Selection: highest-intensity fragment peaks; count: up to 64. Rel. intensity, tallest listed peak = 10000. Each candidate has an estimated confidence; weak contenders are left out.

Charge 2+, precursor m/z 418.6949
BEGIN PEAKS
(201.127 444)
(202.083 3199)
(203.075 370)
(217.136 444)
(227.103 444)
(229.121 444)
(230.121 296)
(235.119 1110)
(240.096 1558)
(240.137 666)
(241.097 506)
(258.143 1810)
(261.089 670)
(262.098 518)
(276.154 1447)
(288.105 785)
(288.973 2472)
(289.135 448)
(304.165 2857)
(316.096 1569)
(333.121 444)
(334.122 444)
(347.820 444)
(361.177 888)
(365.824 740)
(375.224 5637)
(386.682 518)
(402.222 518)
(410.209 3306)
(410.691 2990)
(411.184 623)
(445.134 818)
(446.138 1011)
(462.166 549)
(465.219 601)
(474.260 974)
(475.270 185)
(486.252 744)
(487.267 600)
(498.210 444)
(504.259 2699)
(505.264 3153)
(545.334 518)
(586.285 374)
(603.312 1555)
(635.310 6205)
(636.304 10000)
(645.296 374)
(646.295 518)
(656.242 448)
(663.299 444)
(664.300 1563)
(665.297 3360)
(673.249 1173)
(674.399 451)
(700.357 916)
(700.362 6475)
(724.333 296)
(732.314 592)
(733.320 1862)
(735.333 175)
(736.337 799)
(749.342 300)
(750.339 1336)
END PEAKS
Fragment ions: 276.154 y2, 375.224 y3, 504.259 y4, 635.310 y5, 749.342 y6, 202.083 b2, 333.121 b3, 462.166 b4, 258.143 y2-H2O, 486.252 y4-H2O, 732.314 y6-NH3, 316.096 b3-NH3, 445.134 b4-NH3, 673.249 b6-NH3
Best match: SNMEVEK
How sure: probable
Mods: none; Formula: C33H57N9O14S; Calculated monoisotopic mass: 835.3746 Da; Explained intensity: 30%; Bonds covered: 5 of 6; Precursor neutral mass: 835.375 Da; Residues the ladder does not order: E6-K7

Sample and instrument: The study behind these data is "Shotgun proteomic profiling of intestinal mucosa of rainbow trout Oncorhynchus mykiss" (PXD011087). The sample comes from Oncorhynchus mykiss. The sample: material: posterior intestinal mucosa; treatment: mock exposure (sterile tryptic soya broth); time: 3 days post exposure; extract: FASP tryptic digest. Cleaved with trypsin. Instrument for these spectra: TripleTOF 5600.